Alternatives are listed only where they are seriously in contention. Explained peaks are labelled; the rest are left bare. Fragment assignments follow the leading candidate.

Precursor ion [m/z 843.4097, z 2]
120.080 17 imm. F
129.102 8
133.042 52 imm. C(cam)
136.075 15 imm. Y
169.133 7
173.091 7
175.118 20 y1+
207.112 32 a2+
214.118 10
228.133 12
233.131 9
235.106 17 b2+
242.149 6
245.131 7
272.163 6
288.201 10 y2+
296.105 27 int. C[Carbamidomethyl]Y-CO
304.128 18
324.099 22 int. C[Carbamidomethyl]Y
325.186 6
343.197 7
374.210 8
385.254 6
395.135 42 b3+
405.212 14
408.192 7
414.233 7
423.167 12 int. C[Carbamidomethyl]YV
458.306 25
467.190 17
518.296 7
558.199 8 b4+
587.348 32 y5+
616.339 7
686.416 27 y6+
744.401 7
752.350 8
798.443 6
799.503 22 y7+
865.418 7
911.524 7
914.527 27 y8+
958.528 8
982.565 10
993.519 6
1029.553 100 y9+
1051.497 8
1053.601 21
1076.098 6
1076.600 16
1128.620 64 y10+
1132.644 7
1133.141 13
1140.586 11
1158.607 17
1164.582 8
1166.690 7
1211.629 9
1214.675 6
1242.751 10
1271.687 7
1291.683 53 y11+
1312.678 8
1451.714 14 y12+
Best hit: SFC[Carbamidomethyl]YVDDLVDALIR [very high]
Modifications: carbamidomethylation on C3
Chemical formula: C75H116N18O24S
Monoisotopic mass: 1684.8131 Da
Precursor mass error: -4.9 ppm
Explained intensity: 59%
Cleavages seen: 10 of 13

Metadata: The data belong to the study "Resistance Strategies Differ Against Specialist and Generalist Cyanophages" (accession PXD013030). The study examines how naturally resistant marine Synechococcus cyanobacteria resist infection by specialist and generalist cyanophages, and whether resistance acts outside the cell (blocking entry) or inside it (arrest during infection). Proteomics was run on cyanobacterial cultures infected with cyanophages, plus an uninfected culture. Sample conditions: organism: Synechococcus; treatment: cyanophage infection. Proteolytic enzyme: trypsin. Fragmentation was carried out by HCD, with Q Exactive as the instrument.